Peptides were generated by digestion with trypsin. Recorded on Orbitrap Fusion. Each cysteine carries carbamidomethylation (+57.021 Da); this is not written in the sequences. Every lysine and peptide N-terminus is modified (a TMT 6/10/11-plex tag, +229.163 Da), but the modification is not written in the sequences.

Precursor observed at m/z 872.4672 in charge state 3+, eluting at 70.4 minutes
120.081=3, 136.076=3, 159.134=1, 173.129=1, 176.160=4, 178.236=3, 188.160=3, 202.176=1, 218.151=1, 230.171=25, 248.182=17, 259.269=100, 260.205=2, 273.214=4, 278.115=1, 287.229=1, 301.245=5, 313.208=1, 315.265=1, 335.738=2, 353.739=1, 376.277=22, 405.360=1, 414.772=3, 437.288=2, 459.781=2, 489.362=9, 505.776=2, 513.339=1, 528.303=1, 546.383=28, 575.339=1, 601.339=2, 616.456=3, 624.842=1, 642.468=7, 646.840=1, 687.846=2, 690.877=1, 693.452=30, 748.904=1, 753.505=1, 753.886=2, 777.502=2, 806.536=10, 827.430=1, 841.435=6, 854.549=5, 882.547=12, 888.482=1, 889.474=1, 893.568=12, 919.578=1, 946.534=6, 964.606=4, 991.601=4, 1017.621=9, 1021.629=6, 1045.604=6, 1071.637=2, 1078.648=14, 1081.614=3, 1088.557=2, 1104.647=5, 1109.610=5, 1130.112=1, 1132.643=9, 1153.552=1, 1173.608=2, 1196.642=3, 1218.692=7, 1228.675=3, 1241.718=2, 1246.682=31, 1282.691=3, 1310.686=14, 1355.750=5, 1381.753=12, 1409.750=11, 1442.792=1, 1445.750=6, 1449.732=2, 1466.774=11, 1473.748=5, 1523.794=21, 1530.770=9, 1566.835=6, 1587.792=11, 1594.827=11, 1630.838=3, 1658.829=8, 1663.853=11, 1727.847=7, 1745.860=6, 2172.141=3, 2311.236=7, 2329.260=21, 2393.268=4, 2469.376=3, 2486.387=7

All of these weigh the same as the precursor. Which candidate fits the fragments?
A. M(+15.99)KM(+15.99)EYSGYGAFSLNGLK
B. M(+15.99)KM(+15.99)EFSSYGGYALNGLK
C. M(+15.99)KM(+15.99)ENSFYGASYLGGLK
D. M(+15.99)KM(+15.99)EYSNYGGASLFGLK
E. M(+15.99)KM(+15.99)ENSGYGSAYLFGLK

Selected: D, M(+15.99)KM(+15.99)EYSNYGGASLFGLK. Matched b and y ions by option: 8 for A, 4 for B, 4 for C, 15 for D and 6 for E.

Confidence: 0.99
Fragment matches: 120.081: imm. F, 136.076: imm. Y, 230.171: whole tag, 278.115: int. YGG, 376.277: y1, 489.362: y2, 505.776: b4^2+, 546.383: y3, 687.846: b7^2+, 693.452: y4, 806.536: y5, 893.568: y6, 964.606: y7, 1021.629: y8, 1078.648: y9, 1109.610: b5-64, 1173.608: b5, 1196.642: b6-64, 1241.718: y10, 1310.686: b7-64, 1355.750: y11, 1442.792: y12, 1473.748: b8-64, 1530.770: b9-64, 1587.792: b10-64, 1658.829: b11-64, 1745.860: b12-64